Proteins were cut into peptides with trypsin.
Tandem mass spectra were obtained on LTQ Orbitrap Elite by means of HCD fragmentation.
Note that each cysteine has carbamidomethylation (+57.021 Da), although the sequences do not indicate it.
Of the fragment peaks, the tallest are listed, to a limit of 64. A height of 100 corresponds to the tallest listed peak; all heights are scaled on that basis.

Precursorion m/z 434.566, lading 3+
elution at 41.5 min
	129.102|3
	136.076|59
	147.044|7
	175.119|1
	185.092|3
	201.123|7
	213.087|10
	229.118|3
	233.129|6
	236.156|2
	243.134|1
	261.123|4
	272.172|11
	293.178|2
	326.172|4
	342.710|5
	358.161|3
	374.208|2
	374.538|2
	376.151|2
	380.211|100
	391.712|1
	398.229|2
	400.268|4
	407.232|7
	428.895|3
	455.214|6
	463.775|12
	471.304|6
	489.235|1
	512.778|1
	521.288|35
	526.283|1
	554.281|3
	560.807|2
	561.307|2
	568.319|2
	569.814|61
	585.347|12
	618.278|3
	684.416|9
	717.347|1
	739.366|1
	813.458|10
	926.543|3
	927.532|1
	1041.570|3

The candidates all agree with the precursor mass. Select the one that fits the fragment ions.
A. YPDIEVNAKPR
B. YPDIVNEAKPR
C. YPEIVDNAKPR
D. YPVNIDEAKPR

A, sequence YPDIEVNAKPR. b and y ions that find a matching peak: 21 for A, 15 for B, 12 for C and 9 for D.

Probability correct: 0.99
Peak annotations: imm. Y = 136.076 | y1 = 175.119 | int(PD-CO) = 185.092 | int(DI-CO) = 201.123 | int(PD) = 213.087 | int(DI) = 229.118 | a2 = 233.129 | y4²⁺ = 236.156 | int(IE) = 243.134 | b2 = 261.123 | y2 = 272.172 | y5²⁺ = 293.178 | int(PDI) = 326.172 | y6²⁺ = 342.710 | int(DIE) = 358.161 | b3 = 376.151 | y10³⁺ = 380.211 | y7-H2O²⁺ = 398.229 | y3 = 400.268 | y7²⁺ = 407.232 | prec-NH3³⁺ = 428.895 | int(PDIE) = 455.214 | y8²⁺ = 463.775 | y4 = 471.304 | b4 = 489.235 | y9-NH3²⁺ = 512.778 | y9²⁺ = 521.288 | int(PDIEV) = 554.281 | y10-H2O²⁺ = 560.807 | y10-NH3²⁺ = 561.307 | y5-NH3 = 568.319 | y10²⁺ = 569.814 | y5 = 585.347 | b5 = 618.278 | y6 = 684.416 | b6 = 717.347 | y7 = 813.458 | y8 = 926.543 | y9 = 1041.570